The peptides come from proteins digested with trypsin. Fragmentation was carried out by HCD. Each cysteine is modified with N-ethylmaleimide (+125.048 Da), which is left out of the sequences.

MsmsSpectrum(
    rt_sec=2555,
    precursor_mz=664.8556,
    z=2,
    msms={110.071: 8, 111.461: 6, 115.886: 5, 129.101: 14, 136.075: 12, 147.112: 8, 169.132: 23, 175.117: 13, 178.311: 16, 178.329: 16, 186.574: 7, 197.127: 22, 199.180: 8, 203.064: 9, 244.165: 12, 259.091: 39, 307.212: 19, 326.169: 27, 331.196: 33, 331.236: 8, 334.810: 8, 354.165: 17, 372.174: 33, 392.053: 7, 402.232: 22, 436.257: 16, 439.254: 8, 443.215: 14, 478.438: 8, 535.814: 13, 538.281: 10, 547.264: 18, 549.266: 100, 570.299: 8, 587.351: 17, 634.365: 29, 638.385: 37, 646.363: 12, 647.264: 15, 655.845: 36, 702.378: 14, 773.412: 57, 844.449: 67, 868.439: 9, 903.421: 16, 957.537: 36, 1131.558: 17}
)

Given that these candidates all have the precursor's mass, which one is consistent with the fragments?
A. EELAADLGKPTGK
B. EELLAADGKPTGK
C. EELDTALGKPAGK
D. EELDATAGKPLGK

EELLAADGKPTGK, labeled B. Matches among the b and y ions: 8 for A, 10 for B, 5 for C and 5 for D.

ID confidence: almost certain, 99%
Fragment annotation: 129.101 y1-H2O; 147.112 y1; 259.091 b2; 354.165 b3-H2O; 372.174 b3; 402.232 y4; 535.814 y11 2+; 538.281 b5-H2O; 587.351 y6; 655.845 p-H2O 2+; 702.378 y7; 773.412 y8; 844.449 y9; 957.537 y10